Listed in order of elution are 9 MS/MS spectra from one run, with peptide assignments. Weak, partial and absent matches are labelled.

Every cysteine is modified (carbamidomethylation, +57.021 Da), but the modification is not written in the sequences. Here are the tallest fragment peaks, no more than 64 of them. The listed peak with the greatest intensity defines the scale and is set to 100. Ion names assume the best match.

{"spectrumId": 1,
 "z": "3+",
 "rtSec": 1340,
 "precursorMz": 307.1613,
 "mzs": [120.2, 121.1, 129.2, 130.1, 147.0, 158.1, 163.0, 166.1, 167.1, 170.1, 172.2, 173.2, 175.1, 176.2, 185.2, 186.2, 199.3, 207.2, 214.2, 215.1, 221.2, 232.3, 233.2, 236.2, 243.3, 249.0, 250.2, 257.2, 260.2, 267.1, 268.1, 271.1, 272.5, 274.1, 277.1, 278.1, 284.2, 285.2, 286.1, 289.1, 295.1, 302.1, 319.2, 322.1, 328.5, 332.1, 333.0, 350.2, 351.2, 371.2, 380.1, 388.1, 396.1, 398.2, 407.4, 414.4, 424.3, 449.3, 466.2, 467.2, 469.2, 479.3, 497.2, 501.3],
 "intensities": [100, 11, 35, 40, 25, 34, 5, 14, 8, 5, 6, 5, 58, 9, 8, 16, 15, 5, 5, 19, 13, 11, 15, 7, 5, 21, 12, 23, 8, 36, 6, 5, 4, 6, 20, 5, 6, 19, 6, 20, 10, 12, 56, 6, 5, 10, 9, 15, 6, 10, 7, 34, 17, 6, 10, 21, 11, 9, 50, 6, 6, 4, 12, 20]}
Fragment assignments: no assignments
Proposed peptide: no peptide assigned

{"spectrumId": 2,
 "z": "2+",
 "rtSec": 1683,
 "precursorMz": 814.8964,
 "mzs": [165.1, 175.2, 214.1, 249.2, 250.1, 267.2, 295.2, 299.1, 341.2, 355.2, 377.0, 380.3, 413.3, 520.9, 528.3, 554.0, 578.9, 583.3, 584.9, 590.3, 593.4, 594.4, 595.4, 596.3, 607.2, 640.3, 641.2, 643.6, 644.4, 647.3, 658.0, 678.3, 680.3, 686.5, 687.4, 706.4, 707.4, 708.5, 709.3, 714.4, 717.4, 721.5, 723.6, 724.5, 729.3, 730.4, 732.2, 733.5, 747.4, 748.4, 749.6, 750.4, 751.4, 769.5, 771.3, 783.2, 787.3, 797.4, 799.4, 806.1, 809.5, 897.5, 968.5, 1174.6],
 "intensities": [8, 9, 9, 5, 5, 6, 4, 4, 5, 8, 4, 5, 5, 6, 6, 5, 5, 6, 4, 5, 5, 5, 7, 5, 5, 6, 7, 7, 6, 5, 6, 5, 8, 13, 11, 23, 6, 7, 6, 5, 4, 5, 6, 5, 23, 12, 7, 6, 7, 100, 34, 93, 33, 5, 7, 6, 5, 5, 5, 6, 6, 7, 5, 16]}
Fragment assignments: no assignments
Proposed peptide: no reliable match

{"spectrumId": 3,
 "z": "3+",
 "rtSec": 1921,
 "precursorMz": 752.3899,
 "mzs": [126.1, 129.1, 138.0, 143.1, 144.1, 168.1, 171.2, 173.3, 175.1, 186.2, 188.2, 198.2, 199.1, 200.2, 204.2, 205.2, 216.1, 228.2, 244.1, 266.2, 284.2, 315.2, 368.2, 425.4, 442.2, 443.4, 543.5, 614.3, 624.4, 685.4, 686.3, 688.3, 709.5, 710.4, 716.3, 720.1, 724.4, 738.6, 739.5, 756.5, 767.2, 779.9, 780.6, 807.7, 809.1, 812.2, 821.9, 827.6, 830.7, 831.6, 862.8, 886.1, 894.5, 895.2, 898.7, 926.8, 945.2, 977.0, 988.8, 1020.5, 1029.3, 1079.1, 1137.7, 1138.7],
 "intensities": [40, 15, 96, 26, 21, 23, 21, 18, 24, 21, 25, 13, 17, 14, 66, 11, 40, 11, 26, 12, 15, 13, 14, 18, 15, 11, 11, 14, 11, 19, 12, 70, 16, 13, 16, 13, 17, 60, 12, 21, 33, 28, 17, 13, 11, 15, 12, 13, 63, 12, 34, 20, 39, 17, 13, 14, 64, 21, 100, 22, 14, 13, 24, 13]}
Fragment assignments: no assignments
Proposed peptide: none found

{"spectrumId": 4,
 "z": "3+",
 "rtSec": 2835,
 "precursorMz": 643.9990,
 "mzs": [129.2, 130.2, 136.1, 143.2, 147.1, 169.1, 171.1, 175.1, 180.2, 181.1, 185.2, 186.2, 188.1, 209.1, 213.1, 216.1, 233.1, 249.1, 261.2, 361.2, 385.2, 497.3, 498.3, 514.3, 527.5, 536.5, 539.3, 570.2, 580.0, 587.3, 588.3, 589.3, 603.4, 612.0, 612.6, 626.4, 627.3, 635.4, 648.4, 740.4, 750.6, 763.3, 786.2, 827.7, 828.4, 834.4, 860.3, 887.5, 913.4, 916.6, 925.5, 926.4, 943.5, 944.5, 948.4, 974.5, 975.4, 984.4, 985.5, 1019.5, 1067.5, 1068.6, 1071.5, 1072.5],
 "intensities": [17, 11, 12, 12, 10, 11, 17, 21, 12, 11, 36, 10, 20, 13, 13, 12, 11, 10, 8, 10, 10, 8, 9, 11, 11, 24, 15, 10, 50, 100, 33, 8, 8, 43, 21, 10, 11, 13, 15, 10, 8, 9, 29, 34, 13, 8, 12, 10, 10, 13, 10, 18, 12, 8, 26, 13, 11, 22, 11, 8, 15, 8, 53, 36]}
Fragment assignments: no assignments
Proposed peptide: unassigned

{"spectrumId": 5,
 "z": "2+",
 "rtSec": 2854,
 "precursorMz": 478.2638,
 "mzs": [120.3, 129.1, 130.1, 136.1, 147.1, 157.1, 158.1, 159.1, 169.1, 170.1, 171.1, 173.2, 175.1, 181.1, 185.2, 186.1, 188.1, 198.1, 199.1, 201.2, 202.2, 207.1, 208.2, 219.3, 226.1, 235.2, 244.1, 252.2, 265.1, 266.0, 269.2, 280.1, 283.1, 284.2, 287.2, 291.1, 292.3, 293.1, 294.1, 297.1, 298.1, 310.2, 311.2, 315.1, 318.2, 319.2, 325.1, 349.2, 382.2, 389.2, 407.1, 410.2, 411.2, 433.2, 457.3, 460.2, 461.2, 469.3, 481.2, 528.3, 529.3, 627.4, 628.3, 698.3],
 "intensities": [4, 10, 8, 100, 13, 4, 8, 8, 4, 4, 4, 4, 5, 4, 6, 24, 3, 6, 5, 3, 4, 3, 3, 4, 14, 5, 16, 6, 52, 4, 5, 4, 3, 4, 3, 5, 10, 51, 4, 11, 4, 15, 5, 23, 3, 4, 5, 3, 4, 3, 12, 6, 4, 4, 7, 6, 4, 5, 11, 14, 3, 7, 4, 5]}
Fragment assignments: y1-H2O at 129.1, immonium Y at 136.1, y1 at 147.1, a2 at 188.1, b2-H2O at 198.1, y4++ at 265.1, y2-NH3 at 293.1, y2 at 310.2, b4-H2O at 410.2, y3 at 457.3, b5-H2O at 481.2, y4 at 528.3, y4 isotope at 529.3, y5 at 627.4
Proposed peptide: QSLVAFYK 90%

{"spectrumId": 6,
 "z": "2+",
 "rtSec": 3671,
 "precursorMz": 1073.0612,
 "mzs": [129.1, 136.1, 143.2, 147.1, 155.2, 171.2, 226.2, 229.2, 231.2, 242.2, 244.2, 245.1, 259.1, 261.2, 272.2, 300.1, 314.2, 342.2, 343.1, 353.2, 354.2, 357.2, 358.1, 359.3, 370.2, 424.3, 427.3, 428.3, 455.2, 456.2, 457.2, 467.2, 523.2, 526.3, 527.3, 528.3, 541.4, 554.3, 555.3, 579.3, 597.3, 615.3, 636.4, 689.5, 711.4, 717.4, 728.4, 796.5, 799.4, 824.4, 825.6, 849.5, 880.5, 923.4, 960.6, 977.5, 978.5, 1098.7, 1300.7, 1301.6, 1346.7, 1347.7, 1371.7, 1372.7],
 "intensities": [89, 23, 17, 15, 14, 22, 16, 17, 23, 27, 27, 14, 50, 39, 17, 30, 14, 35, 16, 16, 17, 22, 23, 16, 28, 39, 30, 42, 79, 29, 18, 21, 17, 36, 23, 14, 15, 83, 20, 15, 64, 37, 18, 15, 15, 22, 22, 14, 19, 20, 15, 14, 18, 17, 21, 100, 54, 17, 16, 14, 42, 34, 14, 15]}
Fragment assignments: no assignments
Proposed peptide: no peptide assigned

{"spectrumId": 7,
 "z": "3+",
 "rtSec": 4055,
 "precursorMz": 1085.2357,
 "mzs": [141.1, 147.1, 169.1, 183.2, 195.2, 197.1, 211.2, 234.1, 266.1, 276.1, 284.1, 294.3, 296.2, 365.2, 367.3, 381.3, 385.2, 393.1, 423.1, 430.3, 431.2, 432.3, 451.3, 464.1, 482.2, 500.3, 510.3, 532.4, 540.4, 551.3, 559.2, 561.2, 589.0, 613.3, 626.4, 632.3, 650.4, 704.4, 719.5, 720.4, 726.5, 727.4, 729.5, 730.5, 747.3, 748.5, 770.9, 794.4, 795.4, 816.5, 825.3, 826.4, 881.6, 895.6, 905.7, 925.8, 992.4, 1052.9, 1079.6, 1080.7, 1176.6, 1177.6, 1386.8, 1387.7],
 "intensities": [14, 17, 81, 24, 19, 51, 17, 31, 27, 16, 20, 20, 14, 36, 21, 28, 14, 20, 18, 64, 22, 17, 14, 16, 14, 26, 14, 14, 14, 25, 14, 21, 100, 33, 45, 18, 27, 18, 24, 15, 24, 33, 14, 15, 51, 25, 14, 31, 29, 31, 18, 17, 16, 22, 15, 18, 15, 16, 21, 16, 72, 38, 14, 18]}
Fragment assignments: no assignments
Proposed peptide: no peptide assigned

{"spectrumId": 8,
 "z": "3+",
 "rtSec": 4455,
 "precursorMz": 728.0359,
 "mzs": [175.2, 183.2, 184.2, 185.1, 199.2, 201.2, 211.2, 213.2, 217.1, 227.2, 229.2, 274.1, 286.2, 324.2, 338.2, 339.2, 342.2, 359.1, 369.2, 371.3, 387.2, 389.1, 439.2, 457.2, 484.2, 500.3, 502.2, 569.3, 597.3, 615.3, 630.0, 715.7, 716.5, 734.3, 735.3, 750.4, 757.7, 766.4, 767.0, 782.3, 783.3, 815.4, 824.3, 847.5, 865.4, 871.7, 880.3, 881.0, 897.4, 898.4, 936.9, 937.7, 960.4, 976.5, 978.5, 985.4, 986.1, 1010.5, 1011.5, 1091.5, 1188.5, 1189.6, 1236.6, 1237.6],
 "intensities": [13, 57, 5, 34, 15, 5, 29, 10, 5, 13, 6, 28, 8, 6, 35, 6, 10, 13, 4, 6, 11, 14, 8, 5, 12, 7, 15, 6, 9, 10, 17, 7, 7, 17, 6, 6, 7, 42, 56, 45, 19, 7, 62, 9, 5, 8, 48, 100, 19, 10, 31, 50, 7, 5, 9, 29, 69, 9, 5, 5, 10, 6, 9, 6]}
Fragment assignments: no assignments
Proposed peptide: not identified

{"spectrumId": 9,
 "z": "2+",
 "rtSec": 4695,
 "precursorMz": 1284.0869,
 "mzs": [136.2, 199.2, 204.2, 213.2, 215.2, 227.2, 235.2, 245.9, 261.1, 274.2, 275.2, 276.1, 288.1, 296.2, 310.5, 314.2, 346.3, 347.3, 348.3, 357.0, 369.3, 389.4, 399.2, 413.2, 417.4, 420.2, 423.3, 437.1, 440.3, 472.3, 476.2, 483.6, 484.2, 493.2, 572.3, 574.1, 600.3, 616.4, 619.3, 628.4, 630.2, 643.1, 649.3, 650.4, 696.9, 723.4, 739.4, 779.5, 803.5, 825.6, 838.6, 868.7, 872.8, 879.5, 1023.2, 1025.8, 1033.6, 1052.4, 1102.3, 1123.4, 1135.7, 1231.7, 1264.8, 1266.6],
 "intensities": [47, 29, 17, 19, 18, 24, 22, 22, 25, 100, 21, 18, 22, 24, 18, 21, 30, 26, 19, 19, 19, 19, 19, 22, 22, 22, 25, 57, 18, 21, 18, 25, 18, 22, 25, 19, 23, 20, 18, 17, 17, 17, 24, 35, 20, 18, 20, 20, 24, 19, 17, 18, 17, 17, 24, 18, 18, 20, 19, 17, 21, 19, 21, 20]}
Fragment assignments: no assignments
Proposed peptide: no peptide assigned

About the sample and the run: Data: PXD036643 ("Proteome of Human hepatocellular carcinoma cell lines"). Organism of origin: Homo sapiens. The sample: run type: fraction series; strain: HCCLM3; material: cultured cells; health: hepatocellular carcinoma; medium: DMEM with 10% fetal bovine serum; extract: whole-cell lysate tryptic peptides, high-pH reversed-phase fractionated; fraction: 5. Proteins were digested with trypsin. MS/MS on Q Exactive HF, fragmentation by HCD. Fragments were measured at unit resolution, so match them within 0.5 m/z.